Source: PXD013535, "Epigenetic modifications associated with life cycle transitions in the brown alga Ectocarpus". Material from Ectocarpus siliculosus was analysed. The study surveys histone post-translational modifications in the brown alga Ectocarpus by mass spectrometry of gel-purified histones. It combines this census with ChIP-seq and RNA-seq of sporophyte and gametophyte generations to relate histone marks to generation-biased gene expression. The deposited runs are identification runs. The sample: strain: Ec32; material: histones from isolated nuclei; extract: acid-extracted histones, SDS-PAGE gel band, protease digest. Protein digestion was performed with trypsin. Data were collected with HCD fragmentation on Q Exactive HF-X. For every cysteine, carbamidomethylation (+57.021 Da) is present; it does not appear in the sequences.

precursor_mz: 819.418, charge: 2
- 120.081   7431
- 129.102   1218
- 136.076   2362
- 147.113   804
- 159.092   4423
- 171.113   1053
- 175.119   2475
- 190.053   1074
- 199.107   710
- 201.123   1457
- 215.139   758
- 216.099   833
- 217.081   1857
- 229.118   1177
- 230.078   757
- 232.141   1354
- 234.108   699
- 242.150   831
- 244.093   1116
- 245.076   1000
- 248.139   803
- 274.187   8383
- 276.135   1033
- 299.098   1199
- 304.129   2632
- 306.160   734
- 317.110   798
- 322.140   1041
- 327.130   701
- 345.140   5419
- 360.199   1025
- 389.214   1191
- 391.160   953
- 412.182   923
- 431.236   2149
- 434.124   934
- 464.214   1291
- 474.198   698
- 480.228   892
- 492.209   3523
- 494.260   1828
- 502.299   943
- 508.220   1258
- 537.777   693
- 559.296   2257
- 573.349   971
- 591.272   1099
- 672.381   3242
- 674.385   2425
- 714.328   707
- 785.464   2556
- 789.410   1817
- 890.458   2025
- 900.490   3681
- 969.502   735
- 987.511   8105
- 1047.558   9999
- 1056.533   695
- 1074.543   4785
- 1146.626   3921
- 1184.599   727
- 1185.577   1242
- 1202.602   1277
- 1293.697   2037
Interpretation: TDQFVFDILQAQGR
Reliability: 0.99
Elemental formula: C73H112N20O23
Explained intensity: 50%
Taxon: Ectocarpus siliculosus
Measured neutral mass: 1636.821 Da
Peak annotations: 175.119: y1; 232.141: y2; 360.199: y3; 431.236: y4; 559.296: y5; 672.381: y6; 785.464: y7; 900.490: y8; 1047.558: y9; 1146.626: y10; 1293.697: y11; 217.081: b2; 345.140: b3; 492.209: b4; 591.272: b5; 327.130: b3-H2O; 474.198: b4-H2O; 464.214: a4; 201.123: int DI-CO; 216.099: int DQ-CO; 229.118: int DI; 242.150: int LQ; 244.093: int DQ; 248.139: int QF-CO; 276.135: int QF; 391.160: int DQF; 120.081: Imm-F